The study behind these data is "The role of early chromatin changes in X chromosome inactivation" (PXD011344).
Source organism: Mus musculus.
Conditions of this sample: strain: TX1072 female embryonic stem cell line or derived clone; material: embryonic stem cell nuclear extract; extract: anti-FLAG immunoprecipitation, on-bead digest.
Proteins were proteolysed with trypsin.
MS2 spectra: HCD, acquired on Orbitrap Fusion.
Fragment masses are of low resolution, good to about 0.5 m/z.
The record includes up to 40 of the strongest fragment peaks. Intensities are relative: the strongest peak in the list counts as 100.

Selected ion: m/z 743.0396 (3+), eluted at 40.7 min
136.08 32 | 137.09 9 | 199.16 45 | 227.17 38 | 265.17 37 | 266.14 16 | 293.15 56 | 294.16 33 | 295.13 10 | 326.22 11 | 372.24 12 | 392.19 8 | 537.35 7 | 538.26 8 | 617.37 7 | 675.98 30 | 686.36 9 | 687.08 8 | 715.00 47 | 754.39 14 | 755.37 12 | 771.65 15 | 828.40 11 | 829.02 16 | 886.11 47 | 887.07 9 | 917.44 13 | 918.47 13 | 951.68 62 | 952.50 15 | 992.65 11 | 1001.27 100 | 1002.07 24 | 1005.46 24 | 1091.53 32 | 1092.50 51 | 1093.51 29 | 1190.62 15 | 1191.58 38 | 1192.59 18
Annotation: 372.24 = y3; 617.37 = y6; 715.00 = y13++; 771.65 = y14++; 886.11 = y16++; 951.68 = y17++; 1001.27 = y18++; 227.17 = b2; 326.22 = b3; 199.16 = a2; 686.36 = b6 or y12++; 828.40 = y15++ or a8
Proposed peptide: LIVMDNLGPEQERDTGSPQK (prob. 0.90)
Modifications: none | Formula: C93H155N27O34S | Intensity explained: 41% | Backbone bonds with an ion: 7 of 19 | Protein: Sipa1l3 protein (Sipa1l3, Q4VBF3) | Protein's organism: Mus musculus